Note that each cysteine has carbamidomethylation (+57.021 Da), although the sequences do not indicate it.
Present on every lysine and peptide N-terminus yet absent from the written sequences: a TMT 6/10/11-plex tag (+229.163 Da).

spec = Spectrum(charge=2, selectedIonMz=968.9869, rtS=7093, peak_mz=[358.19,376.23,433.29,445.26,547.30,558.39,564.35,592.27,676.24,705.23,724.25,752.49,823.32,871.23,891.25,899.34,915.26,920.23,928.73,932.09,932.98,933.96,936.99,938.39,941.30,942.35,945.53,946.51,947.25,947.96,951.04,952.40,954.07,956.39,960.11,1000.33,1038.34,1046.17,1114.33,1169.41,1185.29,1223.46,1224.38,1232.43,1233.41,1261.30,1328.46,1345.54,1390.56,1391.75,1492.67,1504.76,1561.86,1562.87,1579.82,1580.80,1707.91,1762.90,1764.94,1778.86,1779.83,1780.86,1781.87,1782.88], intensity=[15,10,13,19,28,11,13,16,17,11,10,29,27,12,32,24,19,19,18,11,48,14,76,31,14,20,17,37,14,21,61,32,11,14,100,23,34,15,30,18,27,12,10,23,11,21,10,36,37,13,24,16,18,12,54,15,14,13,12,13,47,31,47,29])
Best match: QSFCFTNFENGK
Assignment confidence: 99%
PTMs: only the fixed ones
Monoisotopic mass: 1935.9555 Da
Error: +1.9 ppm
Matched intensity: 43%
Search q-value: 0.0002
Protein match: Fibrillin-2 (FBN2, P35556)
Position in protein: 2101-2112
Neutral mass: 1935.959 Da
Stretches of unproven order: none
Peak annotations: 358.19 is b1; 376.23 is y1; 433.29 is y2; 445.26 is b2; 547.30 is y3; 564.35 is a3; 592.27 is b3; 676.24 is y4; 724.25 is a4; 752.49 is b4; 823.32 is y5; 871.23 is a5; 899.34 is b5; 960.11 is precursor-H2O++; 1000.33 is b6; 1038.34 is y7; 1114.33 is b7; 1185.29 is y8; 1328.46 is y9-NH3; 1345.54 is y9; 1390.56 is b9; 1391.75 is b9 isotope; 1492.67 is y10; 1504.76 is b10; 1579.82 is y11; 1580.80 is y11 isotope

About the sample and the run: The material is from Homo sapiens. Sample details: run type: fraction series; material: hiPSC-derived pancreatic endocrine cells and adult pancreatic islets (mixed in TMT pool); extract: basic pH reversed-phase peptide fraction. Digestion protease: trypsin. For these measurements the instrument was Orbitrap Fusion and fragmentation was done by CID. Fragment masses are of low resolution, good to about 0.5 m/z.